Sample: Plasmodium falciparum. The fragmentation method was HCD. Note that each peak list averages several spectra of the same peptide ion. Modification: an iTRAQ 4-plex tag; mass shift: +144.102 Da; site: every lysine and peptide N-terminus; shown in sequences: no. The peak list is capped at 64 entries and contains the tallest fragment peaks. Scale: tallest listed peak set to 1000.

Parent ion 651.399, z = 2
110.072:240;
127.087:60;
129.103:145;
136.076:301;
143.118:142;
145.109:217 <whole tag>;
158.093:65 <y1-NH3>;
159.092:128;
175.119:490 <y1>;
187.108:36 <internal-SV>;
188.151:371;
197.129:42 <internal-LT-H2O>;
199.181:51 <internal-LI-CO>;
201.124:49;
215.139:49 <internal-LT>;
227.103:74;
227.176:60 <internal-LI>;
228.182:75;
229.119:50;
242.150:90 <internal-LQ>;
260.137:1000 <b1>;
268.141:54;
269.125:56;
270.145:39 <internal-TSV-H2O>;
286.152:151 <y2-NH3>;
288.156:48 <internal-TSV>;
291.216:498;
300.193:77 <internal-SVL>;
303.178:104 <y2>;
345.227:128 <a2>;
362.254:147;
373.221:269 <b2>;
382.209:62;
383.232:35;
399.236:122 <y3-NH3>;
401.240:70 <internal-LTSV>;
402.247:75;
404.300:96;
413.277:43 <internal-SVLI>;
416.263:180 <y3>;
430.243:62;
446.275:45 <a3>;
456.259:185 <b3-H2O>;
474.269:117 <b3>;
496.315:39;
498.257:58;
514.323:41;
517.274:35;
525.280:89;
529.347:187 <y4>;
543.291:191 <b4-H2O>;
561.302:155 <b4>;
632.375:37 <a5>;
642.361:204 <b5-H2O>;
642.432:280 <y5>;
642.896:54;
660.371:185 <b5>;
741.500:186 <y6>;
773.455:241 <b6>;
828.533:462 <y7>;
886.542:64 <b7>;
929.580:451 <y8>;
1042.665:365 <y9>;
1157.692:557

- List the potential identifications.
  DLTSVLILQR - very strong, 99%

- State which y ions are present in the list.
  y1, y2, y3, y4, y5, y6, y7, y8 and y9.

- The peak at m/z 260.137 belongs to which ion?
  What appears at m/z 260.137 is b1, namely the first residue (D), charge 1+.

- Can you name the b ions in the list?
  b1, b2, b3, b4, b5, b6 and b7.